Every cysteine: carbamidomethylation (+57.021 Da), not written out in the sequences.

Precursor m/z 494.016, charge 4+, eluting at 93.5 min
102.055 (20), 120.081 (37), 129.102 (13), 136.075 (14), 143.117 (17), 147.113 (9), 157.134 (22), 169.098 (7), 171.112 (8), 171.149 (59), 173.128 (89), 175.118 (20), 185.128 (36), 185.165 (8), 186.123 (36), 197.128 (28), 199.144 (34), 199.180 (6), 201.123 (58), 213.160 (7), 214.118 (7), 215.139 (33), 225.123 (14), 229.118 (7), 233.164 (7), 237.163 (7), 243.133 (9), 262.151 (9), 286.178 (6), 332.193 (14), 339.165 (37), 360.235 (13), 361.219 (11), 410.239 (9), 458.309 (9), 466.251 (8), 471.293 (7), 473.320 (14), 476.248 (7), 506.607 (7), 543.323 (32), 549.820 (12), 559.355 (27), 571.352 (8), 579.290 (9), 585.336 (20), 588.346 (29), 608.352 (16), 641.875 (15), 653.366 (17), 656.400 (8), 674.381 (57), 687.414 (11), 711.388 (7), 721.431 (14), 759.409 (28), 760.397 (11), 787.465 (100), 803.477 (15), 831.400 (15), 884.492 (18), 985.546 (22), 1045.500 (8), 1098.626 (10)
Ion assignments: a_1 (102.055), imm(Y) (136.075), y_1 (175.118), a_2 (215.139), b_2-18 (225.123), y_4^2 (237.163), b_2 (243.133), b_3-18 (339.165), y_3 (360.235), y_4 (473.320), y_13^3 (506.607), y_5 (588.346), y_11^2 (653.366), y_6 (687.414), y_13^2 (759.409)
Best hit: ELNVPDIRDYAVDIGKR
Conf.: high
Not ruled out: n/a
Mods: none; Calculated monoisotopic mass: 1972.0378 Da; Share of listed intensity explained: 21%; Observed mass: 1972.035 Da; Order not fixed by the main ion series: E1-L2, N3-V4, P5-D6, I7-A11, G15-K16
Further peaks fit a co-eluting peptide: VVIALTYIHGIGPK (3+, m/z 494.30): y_1 (147.113), b_2 (199.144), y_5 (471.293), y_6 (608.352), y_7 (721.431), y_8 (884.492), y_9 (985.546), y_10 (1098.626)

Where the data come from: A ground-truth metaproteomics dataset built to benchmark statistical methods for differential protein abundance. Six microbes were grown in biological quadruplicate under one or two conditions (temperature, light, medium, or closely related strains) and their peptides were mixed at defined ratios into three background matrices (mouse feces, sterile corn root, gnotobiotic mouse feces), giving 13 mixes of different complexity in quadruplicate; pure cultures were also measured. Protein digestion was performed with trypsin. The instrument was Orbitrap Exploris 480, and the fragmentation method was HCD.